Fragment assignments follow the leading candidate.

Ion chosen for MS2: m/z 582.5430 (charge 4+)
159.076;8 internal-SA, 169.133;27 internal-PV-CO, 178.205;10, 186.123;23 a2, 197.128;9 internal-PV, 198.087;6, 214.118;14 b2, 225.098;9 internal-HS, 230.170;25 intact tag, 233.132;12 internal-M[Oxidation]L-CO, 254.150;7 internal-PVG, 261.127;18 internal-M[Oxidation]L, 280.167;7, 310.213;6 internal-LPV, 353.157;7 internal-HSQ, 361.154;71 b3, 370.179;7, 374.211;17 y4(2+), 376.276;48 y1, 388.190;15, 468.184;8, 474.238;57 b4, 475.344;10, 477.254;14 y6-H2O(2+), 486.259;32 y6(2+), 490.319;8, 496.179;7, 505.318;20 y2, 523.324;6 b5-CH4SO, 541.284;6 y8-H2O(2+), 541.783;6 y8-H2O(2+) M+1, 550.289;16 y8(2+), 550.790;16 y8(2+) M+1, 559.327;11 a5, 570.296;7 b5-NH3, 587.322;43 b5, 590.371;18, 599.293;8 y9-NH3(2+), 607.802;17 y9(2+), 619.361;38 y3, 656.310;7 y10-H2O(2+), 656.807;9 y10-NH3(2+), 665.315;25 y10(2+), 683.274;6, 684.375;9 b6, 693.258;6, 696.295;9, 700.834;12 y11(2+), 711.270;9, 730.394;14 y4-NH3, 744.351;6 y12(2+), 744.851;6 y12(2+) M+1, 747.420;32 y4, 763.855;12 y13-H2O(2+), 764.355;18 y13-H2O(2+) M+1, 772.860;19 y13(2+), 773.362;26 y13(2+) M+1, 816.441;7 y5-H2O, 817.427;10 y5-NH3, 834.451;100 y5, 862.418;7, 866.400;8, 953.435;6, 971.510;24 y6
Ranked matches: {"NVM[Oxidation]LLPVGSADDGAHSQNEK[TMT6plex]": "99%"}
Formula: C94[13C]4H160N27[15N]O35S
Calculated monoisotopic mass: 2326.1426 Da
Precursor error: +0.1 ppm
Bonds covered: 17 of 19
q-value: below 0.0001
Observed mass: 2326.143 Da
Order not shown by the fragments: N1-V2, G13-A14

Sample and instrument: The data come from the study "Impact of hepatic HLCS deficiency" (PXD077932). Taxonomy: Mus musculus. Sample details: run type: fraction series; material: liver; genotype: Hlcs floxed; time: 24 h fasted; tmt mix: eGFP-injected control and iCre-injected Hlcs liver knockout; fraction: 22. Proteins were proteolysed with trypsin. How were the spectra acquired? On Orbitrap Fusion Lumos, using HCD.